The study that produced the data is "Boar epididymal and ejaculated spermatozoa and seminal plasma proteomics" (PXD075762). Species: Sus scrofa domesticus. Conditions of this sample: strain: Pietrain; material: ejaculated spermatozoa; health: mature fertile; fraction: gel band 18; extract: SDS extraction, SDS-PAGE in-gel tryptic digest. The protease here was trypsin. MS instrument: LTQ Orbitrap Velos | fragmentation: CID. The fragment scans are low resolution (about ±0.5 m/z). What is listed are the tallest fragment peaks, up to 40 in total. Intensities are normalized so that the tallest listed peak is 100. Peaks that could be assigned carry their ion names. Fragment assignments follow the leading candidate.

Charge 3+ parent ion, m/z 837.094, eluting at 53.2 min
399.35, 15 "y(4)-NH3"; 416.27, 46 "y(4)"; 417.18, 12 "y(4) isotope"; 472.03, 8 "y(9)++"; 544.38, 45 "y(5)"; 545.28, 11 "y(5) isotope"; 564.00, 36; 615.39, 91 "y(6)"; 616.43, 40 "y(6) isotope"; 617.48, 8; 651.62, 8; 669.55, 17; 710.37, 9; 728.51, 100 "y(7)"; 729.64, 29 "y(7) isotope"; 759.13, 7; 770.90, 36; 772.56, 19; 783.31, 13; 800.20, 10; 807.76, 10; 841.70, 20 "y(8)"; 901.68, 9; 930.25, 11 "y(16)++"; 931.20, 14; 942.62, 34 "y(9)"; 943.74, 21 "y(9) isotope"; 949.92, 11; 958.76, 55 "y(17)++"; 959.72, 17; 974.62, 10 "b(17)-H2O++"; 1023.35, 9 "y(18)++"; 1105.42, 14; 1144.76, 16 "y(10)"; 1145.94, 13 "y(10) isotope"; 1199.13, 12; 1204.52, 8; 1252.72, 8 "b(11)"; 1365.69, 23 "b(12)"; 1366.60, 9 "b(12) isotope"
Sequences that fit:
  ISTYEGPKTDC[Carbamidomethyl]IW[Oxidation]TILAKPGSR	strong
PTMs: carbamidomethylation on C11 and oxidation on W13
Calculated monoisotopic mass: 2508.2683 Da
Bond coverage: 11 of 21
Observed mass: 2508.260 Da
Order not fixed by the main ion series: I1-Y4, P7-C11, P19-R22